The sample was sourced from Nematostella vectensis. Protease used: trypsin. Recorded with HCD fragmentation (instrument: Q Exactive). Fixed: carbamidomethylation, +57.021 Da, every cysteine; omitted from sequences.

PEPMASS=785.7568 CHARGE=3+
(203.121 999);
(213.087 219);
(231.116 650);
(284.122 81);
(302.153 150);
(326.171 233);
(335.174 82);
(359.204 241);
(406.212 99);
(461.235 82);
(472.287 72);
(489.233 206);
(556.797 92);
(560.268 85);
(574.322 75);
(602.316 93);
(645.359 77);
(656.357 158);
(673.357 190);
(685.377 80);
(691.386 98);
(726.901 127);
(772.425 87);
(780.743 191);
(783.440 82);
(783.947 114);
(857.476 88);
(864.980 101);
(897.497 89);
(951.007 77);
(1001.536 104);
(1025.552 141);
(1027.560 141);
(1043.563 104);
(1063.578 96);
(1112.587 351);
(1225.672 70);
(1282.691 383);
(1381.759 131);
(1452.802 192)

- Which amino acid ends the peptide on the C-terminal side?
  K = lysine.

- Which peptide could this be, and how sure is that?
  MVAPDLYIAVGISGAIQHLAGMK, 0.99

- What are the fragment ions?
  335.174 y(3), 406.212 y(4), 656.357 y(6), 897.497 y(8), 1025.552 y(10), 1112.587 y(11), 556.797 y(11)^2, 1225.672 y(12), 1282.691 y(13), 1381.759 y(14), 691.386 y(14)^2, 1452.802 y(15), 726.901 y(15)^2, 783.440 y(16)^2, 864.980 y(17)^2, 1027.560 y(20)^2, 685.377 y(20)^3, 231.116 b(2), 302.153 b(3), 203.121 a(2), 213.087 int(PD), 284.122 int(APD), 326.171 int(PDL), 489.233 int(PDLY), 602.316 int(PDLYI), 673.357 int(PDLYIA), 783.947 y(16)^2+i